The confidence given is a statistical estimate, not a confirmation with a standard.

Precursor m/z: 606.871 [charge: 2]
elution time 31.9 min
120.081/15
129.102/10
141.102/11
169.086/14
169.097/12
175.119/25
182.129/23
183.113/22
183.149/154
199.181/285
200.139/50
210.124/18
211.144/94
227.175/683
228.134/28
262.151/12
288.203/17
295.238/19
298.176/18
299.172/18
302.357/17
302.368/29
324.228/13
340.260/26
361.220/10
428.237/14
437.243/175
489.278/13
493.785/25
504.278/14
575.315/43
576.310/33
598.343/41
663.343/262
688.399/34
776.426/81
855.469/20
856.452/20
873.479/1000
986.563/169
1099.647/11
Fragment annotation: 175.119 is y1 +R; 262.151 is y2 +S; 361.220 is y3 +V; 489.278 is y4 +Q; 576.310 is y5 +S; 663.343 is y6 +S; 776.426 is y7 +I; 873.479 is y8 +P; 437.243 is y8^2; 986.563 is y9 +I; 493.785 is y9^2; 1099.647 is y10 +L; 227.175 is b2 +IL; 340.260 is b3 +I; 855.469 is y8-18; 856.452 is y8-17; 428.237 is y8-18^2; 199.181 is a2; 183.149 is internal IP-28; 200.139 is internal QV-28; 211.144 is internal IP; 228.134 is internal QV; 298.176 is internal PIS; 324.228 is internal LIP
Top hit: ILIPISSQVSR (almost certain)
Elemental formula: C54H97N15O16
Theoretical neutral mass: 1211.7238 Da
Intensity explained: 90%
Precursor neutral mass: 1211.727 Da
Termini: one end was not made by the enzyme
Order not fixed by the main ion series: none

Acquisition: Taxon: Legionella pneumophila. The peptides come from proteins digested with trypsin. Spectra were recorded on Q Exactive using HCD fragmentation.